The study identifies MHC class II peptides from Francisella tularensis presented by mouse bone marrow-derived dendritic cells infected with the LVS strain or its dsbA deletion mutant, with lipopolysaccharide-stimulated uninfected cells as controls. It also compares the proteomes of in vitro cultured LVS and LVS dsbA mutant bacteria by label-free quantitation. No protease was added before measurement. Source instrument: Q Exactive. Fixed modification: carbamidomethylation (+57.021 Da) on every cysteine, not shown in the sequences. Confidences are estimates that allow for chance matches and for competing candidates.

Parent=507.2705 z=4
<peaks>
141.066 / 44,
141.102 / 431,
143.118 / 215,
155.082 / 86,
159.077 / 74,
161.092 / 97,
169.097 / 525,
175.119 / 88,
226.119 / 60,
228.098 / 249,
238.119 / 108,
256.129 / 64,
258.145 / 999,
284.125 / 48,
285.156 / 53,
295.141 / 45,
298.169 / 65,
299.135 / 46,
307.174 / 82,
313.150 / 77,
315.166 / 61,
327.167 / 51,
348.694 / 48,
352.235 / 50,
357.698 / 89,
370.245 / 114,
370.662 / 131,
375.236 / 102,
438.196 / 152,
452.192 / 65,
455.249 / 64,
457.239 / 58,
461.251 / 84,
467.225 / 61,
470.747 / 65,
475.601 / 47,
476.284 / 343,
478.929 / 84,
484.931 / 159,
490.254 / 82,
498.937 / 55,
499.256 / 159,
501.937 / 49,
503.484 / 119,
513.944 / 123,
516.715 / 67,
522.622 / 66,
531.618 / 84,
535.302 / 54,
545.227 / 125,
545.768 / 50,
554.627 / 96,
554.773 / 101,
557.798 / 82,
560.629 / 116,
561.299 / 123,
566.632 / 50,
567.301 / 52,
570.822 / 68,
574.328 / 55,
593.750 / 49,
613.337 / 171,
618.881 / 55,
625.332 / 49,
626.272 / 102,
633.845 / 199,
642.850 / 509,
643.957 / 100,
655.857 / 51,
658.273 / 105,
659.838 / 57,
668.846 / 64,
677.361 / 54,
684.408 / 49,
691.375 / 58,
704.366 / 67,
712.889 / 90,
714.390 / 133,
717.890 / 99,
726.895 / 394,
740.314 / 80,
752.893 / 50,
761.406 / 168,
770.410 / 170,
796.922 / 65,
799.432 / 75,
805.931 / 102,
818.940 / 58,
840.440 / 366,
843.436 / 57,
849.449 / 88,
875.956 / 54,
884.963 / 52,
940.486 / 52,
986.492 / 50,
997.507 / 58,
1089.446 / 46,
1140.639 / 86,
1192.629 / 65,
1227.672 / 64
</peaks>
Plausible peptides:
1. GIKADKADKAAASGPASASAPAA (confidence 0.99)
Molecular formula: C85H144N26O31
Calculated monoisotopic mass: 2025.0491 Da
Error: +1.9 ppm
Intensity explained: 55%
Cleavages seen: 14 of 22
From protein: Integral membrane protein 2C (Itm2c, Q91VK4)
Position in protein: 12-34
Protein's organism: Mus musculus
Measured neutral mass: 2025.053 Da
Order not fixed by the main ion series: G1-A4, D5-A7, K9-A11
Fragment matches:
258.145: y3+
169.097: PA internal
642.850: b14++
141.102: b3-H2O++
726.895: b16++
840.440: b19-H2O++
143.118: a2+
633.845: b14-H2O++
770.410: b17++
761.406: b17-H2O++
484.931: b16+++
513.944: b17+++
370.245: b4+
238.119: PAS-H2O internal
805.931: b18++
717.890: b16-H2O++
161.092: y2+
849.449: b19++
1140.639: b12+
155.082: GP internal
461.251: b15+++
313.150: ASGP internal
799.432: b8+
159.077: AS internal
570.822: b12++
796.922: b18-H2O++
1227.672: b13+
256.129: PAS internal
315.166: KAD internal
226.119: GPA internal
691.375: b15++
875.956: b20-H2O++
535.302: b11++
884.963: b20++
327.167: PASA internal
352.235: b4-H2O+
566.632: b19+++
684.408: b7+
141.066: AS-H2O internal